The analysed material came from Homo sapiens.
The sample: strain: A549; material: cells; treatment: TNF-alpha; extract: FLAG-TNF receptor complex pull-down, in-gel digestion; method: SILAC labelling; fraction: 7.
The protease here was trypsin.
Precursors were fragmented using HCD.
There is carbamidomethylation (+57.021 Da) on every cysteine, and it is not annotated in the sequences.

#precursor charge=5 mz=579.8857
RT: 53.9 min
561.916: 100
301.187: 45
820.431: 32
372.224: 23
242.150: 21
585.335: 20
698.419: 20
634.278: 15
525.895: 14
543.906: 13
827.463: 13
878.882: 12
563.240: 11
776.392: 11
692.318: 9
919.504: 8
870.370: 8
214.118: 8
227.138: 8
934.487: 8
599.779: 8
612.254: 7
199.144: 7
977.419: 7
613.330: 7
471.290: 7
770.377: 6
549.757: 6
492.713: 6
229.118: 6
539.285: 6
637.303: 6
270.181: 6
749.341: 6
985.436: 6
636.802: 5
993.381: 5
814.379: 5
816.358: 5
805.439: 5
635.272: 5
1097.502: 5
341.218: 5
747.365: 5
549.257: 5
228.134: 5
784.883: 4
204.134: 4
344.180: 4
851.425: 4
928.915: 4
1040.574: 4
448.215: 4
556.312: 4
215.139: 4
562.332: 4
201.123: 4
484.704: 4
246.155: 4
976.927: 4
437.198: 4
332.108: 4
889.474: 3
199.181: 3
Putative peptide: NHKEEMSQLTGQNSGDVNVEINVAPGK
Certainty: 99%
Modified residues: none
Formula: C119H195N37O45S
Error: +3.2 ppm
Share of listed intensity explained: 33%
Species: Homo sapiens
Ion assignments:
m/z 301.187: y3
m/z 372.224: y4
m/z 585.335: y6
m/z 698.419: y7
m/z 827.463: y8
m/z 878.882: b16²⁺
m/z 692.318: b12²⁺
m/z 870.370: b16-NH3²⁺
m/z 599.779: b10²⁺
m/z 471.290: y5
m/z 492.713: b8²⁺
m/z 749.341: b13²⁺
m/z 985.436: b18²⁺
m/z 1097.502: b9
m/z 549.257: b9²⁺
m/z 204.134: y2
m/z 1040.574: y10
m/z 976.927: b18-NH3²⁺